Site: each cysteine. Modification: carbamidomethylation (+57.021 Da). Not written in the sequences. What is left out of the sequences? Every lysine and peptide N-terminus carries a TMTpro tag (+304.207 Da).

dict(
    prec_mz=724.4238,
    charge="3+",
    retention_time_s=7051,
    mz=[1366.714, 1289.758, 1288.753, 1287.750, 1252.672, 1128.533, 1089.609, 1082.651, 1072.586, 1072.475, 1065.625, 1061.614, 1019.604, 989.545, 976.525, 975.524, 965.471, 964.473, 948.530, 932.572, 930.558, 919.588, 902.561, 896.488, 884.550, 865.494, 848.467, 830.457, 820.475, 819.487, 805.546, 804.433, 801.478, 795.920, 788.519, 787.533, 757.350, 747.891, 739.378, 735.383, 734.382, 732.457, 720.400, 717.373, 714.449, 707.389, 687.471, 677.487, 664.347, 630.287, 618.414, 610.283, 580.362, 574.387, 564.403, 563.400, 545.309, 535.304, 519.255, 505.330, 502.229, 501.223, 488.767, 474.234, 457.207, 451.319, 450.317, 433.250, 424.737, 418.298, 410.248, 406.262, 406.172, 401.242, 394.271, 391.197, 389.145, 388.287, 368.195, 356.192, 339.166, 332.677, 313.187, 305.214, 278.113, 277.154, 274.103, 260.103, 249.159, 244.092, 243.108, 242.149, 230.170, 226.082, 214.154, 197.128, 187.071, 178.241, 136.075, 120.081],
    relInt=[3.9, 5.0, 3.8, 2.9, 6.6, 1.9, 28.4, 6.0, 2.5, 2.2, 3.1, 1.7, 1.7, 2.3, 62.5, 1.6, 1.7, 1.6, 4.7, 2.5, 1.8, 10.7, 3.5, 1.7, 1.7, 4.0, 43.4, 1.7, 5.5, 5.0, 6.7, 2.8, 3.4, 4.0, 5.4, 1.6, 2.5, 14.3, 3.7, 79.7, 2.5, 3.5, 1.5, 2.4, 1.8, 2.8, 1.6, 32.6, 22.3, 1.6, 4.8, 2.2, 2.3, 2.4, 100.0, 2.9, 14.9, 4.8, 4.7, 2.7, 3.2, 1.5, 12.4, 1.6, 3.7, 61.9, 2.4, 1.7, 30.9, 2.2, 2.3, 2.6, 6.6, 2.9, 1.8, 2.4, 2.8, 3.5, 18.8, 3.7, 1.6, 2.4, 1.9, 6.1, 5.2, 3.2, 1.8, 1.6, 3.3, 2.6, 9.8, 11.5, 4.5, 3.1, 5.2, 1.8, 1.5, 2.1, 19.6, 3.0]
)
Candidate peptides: {"TEEALQLYNQIIK": "99%"}
Formula: C86[13C]14H165N19[15N]4O29
Theoretical neutral mass: 2170.2495 Da
Bonds covered: 12 of 12
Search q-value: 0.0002
Source protein: Signal recognition particle subunit SRP72 (SRP72, O76094)
Stretches of unproven order: none
Assigned peaks: 136.075 is imm. Y | 214.154 is int LQ-CO | 242.149 is int LQ | 243.108 is int NQ | 249.159 is int LY-CO | 277.154 is int LY | 278.113 is int YN | 305.214 is tag ion | 313.187 is int ALQ | 356.192 is int NQI | 391.197 is int LYN | 406.172 is int YNQ | 406.262 is b1 | 451.319 is y1 | 519.255 is int QLYN | 535.304 is b2 | 564.403 is y2 | 664.347 is b3 | 677.487 is y3 | 707.389 is a4 | 717.373 is b4-H2O | 735.383 is b4 | 787.533 is y4-H2O | 788.519 is y4-NH3 | 805.546 is y4 | 820.475 is a5 | 830.457 is b5-H2O | 848.467 is b5 | 902.561 is y5-NH3 | 919.588 is y5 | 948.530 is a6 | 976.525 is b6 | 1061.614 is a7 | 1065.625 is y6-NH3 | 1072.586 is b7-NH3 | 1082.651 is y6 | 1089.609 is b7 | 1252.672 is b8 | 1366.714 is b9

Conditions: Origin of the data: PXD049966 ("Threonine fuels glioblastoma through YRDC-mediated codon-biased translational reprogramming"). The sample comes from Homo sapiens. Conditions of this sample: strain: GSC456; material: glioblastoma stem cells; health: glioblastoma; fraction: 04. The digest was prepared with trypsin. These are HCD spectra acquired on Orbitrap Fusion Lumos.